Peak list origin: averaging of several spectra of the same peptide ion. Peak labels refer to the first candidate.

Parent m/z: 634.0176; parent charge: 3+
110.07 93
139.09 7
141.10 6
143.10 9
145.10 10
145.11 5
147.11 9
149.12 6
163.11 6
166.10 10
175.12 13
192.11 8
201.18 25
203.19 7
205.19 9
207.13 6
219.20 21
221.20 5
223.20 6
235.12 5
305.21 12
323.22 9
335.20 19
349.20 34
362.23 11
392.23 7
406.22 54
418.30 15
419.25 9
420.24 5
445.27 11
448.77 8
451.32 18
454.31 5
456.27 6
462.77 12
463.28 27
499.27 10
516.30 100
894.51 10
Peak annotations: 175.12 = y1 +R | 419.25 = y3 +PF | 516.30 = y4 +P | 362.23 = b1 +[+304.2054]-G | 463.28 = b2 +T | 349.20 = b4 2+ +PH | 406.22 = b5 2+ +N | 462.77 = b6 2+ +I | 499.27 = y4-NH3 | 445.27 = b2-H2O | 207.13 = PH-CO internal | 235.12 = PH internal | 110.07 = immonium H | 305.21 = cleaved tag
Ranked matches:
#1 [+304.2054]-GTPHNIVFVDPPFR [99%]
Intensity explained: 61%
Residues the ladder does not order: P3-H4, V7-D10, P12-F13

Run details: Organism: Escherichia coli. Ion dissociation was performed by HCD.